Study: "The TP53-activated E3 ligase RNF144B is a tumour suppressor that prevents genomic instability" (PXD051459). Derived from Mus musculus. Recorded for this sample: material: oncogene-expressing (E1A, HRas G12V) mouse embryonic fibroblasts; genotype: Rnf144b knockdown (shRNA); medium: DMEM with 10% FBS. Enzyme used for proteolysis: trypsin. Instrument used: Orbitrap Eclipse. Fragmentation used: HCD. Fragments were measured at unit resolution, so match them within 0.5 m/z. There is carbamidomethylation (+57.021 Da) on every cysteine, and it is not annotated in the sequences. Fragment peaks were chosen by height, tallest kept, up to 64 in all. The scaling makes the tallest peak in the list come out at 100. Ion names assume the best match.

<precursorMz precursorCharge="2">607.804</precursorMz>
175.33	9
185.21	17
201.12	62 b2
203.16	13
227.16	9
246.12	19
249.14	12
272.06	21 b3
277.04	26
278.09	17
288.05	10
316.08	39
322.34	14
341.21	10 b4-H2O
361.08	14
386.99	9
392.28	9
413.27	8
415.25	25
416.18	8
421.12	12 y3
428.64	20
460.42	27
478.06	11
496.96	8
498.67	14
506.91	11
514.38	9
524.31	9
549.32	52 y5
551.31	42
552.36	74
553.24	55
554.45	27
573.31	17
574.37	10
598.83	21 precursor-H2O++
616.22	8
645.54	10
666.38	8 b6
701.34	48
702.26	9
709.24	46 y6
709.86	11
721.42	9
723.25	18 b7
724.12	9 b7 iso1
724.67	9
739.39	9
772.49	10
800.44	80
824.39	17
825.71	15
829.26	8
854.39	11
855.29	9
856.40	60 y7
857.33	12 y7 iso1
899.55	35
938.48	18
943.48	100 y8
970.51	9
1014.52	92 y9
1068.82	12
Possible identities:
- SLASFCGAVFR (99%)
Mods: only the fixed ones
Chemical formula: C54H83N15O15S
Share of listed intensity explained: 36%
Backbone bonds with an ion: 7 of 10
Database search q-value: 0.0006
Neutral mass: 1213.593 Da
Specificity: one end was not made by the enzyme
Order not shown by the fragments: S1-L2, V9-R11